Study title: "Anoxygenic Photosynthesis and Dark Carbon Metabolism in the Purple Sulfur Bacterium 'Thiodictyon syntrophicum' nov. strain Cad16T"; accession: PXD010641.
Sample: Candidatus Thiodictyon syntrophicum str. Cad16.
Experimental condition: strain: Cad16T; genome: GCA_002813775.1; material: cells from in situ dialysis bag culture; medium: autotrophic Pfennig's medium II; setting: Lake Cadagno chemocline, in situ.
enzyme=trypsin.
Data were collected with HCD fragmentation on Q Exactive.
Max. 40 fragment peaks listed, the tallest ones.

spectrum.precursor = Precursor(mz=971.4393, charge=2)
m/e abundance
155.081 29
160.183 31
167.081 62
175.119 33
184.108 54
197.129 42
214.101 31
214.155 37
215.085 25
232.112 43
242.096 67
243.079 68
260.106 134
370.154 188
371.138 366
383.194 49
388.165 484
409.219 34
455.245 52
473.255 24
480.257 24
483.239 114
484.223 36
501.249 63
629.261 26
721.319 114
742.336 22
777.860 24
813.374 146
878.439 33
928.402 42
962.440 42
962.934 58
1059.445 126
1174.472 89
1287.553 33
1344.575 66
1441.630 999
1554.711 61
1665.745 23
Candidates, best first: {"QMQIPGLDMDAMMAAYR": "confident, 99%"}
PTMs: none
Chemical formula: C81H132N22O25S4
Calculated mass: 1940.8617 Da
Error: +1.2 ppm
Matched intensity: 91%
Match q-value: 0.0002
Source protein: Phasin domain-containing protein (THSYN_06765, A0A2K8U534)
Species: Candidatus Thiodictyon
Observed mass: 1940.864 Da
Assigned peaks:
mz,ion
175.119,y1
409.219,y3
480.257,y4
742.336,y6
813.374,y7
928.402,y8
1059.445,y9
1174.472,y10
1287.553,y11
1344.575,y12
1441.630,y13
721.319,y13^2
1554.711,y14
777.860,y14^2
260.106,b2
388.165,b3
501.249,b4
1665.745,y15-NH3
242.096,b2-H2O
243.079,b2-NH3
370.154,b3-H2O
371.138,b3-NH3
483.239,b4-H2O
484.223,b4-NH3
232.112,a2
473.255,a4
962.440,p-H2O^2
962.934,p-NH3^2
155.081,int. PG
383.194,int. PGLD
629.261,int. PGLDMD